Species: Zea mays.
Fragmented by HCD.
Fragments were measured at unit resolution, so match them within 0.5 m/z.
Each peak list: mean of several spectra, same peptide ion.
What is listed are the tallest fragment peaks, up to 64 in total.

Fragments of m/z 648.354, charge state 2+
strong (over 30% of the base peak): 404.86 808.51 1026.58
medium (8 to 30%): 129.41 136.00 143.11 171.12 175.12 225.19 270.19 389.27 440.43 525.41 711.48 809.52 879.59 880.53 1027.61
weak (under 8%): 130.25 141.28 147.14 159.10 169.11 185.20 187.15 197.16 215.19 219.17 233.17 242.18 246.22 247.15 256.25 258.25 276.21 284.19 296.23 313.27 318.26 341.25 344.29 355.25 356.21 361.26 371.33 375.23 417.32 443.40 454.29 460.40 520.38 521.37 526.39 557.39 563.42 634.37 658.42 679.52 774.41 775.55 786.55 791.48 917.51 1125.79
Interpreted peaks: 143.11 a2 | 159.10 W immonium | 171.12 b2 | 175.12 y1 | 242.18 a3 | 246.22 y2 | 270.19 b3 | 356.21 y6^2+ | 389.27 a4 | 404.86 y7^2+ | 417.32 b4 | 440.43 y8^2+ | 454.29 y4 | 460.40 a5 | 525.41 y5 | 526.39 y5 13C | 557.39 a6 | 563.42 y10^2+ | 711.48 y6 | 791.48 y7-NH3 | 808.51 y7 | 809.52 y7 13C | 879.59 y8 | 880.53 y8 13C | 1026.58 y9 | 1027.61 y9 13C | 1125.79 y10
Best hit: GLVFAPWAHAAR
Estimated confidence: confident, 99%
Mods: none
Formula: C62H90N18O13
Intensity explained: 67%
Bond coverage: 9 of 11
Residues the ladder does not order: G1-L2, H9-A10